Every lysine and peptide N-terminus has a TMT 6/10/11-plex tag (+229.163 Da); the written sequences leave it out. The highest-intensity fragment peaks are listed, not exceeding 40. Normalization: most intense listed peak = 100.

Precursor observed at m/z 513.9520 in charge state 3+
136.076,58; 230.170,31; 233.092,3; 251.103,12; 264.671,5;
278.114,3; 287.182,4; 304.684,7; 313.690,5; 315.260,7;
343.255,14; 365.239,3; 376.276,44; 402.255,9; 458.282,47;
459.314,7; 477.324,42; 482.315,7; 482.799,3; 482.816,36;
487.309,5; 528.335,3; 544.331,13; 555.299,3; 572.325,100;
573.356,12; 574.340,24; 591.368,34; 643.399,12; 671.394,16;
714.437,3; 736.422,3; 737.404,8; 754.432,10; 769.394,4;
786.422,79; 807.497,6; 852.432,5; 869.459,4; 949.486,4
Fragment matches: 376.276 [y1 +K], 477.324 [y2 +T], 591.368 [y3 +N], 754.432 [y4 +Y], 869.459 [y5 +D], 343.255 [b1 +I], 458.282 [b2 +D], 572.325 [b3 +N], 671.394 [b4 +V], 786.422 [b5 +D], 949.486 [b6 +Y], 459.314 [y2-H2O], 573.356 [y3-H2O], 574.340 [y3-NH3], 287.182 [y3-H2O 2+], 736.422 [y4-H2O], 737.404 [y4-NH3], 852.432 [y5-NH3], 555.299 [b3-NH3], 769.394 [b5-NH3], 315.260 [a1], 544.331 [a3], 643.399 [a4], 278.114 [YN internal], 136.076 [imm. Y], 230.170 [whole tag]
Assignment: IDNVDYNTK
ID confidence: 99%
Other contenders: none
Modifications: only the fixed ones | Molecular formula: C62[13C]8H112N14[15N]2O22 | Error: -0.3 ppm | Backbone bonds with an ion: 8 of 8 | Protein: Bent, isoform F (bt, D1YSG0) | Position in protein: 3549-3557 | Organism: Drosophila melanogaster

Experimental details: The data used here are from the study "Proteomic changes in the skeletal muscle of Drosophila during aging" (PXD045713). The sample under study is from Drosophila melanogaster. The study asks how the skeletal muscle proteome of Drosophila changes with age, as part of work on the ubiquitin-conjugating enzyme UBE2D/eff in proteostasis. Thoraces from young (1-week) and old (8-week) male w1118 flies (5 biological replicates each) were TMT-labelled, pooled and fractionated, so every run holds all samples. Conditions of this sample: run type: fraction series; strain: w1118; material: thorax (skeletal muscle), male; mixed conditions: age 1 week and 8 weeks; fraction: 13. Digestion: trypsin. The measurements used Orbitrap Fusion as the mass spectrometer and HCD for fragmentation.